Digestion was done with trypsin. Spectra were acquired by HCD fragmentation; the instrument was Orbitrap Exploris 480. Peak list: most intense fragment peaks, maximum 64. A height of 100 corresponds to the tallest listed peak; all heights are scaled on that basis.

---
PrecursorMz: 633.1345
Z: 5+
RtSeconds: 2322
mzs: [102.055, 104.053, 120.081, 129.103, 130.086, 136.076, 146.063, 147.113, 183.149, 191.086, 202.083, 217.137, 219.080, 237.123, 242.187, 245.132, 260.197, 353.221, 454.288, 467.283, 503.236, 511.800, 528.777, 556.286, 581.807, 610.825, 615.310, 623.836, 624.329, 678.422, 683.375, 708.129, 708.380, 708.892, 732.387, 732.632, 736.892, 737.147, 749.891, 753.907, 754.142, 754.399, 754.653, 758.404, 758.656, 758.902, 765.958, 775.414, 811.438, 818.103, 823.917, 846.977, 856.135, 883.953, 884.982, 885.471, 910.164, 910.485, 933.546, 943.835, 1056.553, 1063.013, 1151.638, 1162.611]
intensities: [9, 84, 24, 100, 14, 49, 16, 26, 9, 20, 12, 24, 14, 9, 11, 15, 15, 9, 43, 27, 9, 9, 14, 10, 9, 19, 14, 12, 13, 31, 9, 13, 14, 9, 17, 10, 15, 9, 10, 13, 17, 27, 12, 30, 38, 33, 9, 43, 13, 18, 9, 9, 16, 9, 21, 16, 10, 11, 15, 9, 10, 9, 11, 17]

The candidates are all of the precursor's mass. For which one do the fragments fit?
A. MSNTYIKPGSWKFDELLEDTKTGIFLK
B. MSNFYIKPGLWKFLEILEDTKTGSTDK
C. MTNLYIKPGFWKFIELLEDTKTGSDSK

Selected: A, MSNTYIKPGSWKFDELLEDTKTGIFLK. How many b and y ions does each candidate match? 14 for A, 4 for B and 1 for C.

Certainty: 99%
Peak annotations: 102.06 imm E | 104.05 imm M | 120.08 imm F | 129.10 y1-H2O | 130.09 y1-NH3 | 136.08 imm Y | 147.11 y1 | 191.09 a2 | 219.08 b2 | 242.19 y2-H2O | 260.20 y2 | 454.29 y8 2+ | 511.80 y9 2+ | 556.29 internal PGSWK | 678.42 y6 | 775.41 y20 3+ | 811.44 y14 2+ | 818.10 y21 3+ | 884.98 y15 2+ | 910.16 y23 3+ | 943.84 y24 3+ | 1151.64 y10 | 1162.61 y20 2+